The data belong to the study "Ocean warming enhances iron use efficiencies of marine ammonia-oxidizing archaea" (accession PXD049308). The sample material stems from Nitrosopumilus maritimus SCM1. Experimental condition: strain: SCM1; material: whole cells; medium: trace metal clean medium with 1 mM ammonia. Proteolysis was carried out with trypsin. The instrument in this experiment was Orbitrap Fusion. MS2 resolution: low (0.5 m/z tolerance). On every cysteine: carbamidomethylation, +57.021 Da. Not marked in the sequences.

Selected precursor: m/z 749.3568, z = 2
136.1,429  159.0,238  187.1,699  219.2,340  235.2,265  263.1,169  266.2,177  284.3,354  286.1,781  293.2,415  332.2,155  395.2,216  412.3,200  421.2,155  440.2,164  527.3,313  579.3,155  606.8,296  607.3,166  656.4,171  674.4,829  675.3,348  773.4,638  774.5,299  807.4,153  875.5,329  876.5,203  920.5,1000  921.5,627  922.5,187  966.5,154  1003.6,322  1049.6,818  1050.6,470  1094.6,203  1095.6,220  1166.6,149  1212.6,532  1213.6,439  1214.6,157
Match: GEVYEFVFDQHK
Estimated confidence: very high
Modifications: none
Mass error: +3.6 ppm
Share of listed intensity explained: 72%
Bonds covered: 9 of 11
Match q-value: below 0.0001
From protein: Uncharacterized protein (Nmar_0045, A9A536)
Species: Nitrosopumilus maritimus
Precursor neutral mass: 1496.699 Da
Order taken from the database: G1-E2, H11-K12
Labelled peaks: y7 = 920.5, y5 = 674.4, y8 = 1049.6, b3 = 286.1, b2 = 187.1, y6 = 773.4, y7 M+1 = 921.5, y9 = 1212.6, y8 M+1 = 1050.6, y9 M+1 = 1213.6, imm Y = 136.1, y2 = 284.3, y5 M+1 = 675.3, y4 = 527.3, y6 M+1 = 774.5, y9^2+ = 606.8, a2 = 159.0, y3-17 = 395.2, y3 = 412.3, y2-18 = 266.2, y5-18 or y10^2+ = 656.4, a4 = 421.2